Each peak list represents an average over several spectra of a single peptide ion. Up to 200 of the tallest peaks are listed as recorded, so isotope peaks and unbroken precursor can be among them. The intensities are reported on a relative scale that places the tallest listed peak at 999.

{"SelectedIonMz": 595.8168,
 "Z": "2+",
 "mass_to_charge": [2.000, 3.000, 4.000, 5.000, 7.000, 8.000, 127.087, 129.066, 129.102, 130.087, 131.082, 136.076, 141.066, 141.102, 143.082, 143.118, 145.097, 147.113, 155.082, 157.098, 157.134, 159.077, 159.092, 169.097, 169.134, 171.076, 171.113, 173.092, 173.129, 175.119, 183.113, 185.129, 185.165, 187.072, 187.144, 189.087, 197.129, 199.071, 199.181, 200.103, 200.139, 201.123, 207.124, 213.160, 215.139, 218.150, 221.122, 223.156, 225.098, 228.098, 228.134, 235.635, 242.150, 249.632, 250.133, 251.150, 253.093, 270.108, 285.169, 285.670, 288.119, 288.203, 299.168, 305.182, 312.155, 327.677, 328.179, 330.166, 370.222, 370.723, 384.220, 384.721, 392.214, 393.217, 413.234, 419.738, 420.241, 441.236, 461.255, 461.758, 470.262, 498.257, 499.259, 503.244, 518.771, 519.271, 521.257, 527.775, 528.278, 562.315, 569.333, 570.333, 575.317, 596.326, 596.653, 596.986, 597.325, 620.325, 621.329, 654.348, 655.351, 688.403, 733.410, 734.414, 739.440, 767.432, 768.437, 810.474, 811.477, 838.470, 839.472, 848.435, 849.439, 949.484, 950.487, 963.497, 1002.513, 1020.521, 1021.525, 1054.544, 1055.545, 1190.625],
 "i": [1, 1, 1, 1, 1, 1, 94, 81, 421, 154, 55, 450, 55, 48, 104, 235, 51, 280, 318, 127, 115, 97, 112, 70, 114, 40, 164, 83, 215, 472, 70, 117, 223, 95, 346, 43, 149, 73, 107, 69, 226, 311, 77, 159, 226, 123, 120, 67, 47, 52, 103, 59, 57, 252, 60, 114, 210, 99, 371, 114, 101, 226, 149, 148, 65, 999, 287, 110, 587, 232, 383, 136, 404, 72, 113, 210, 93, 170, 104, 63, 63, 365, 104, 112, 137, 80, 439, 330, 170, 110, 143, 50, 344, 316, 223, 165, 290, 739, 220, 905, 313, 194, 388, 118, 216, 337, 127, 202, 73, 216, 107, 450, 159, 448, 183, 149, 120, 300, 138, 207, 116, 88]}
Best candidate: GLATDIVESSAK
Chance of being right: 99%
Runners-up: none
Mods: none; Elemental formula: C50H87N13O20; Theoretical neutral mass: 1189.6190 Da; Matched intensity: 30%; Bond coverage: 10 of 11; Source protein: 2-isopropylmalate synthase (leuA, P09151); Taxon: Escherichia coli
Peak annotations:
  129.102 y1-H2O
  130.087 y1-NH3
  143.118 a2
  147.113 y1
  171.113 b2
  200.139 y2-H2O
  201.123 y2-NH3
  218.150 y2
  242.150 b3
  270.108 ATD-H2O internal
  288.119 ATD internal
  305.182 y3
  312.155 TDI-H2O internal
  330.166 TDI internal
  392.214 y4
  393.217 y4 13C
  503.244 y5-H2O
  521.257 y5
  620.325 y6
  621.329 y6 13C
  733.410 y7
  734.414 y7 13C
  848.435 y8
  849.439 y8 13C
  949.484 y9
  950.487 y9 13C
  1002.513 y10-H2O
  1020.521 y10
  1021.525 y10 13C
  1190.625 precursor

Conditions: The sample derives from Escherichia coli. The fragments were produced by HCD.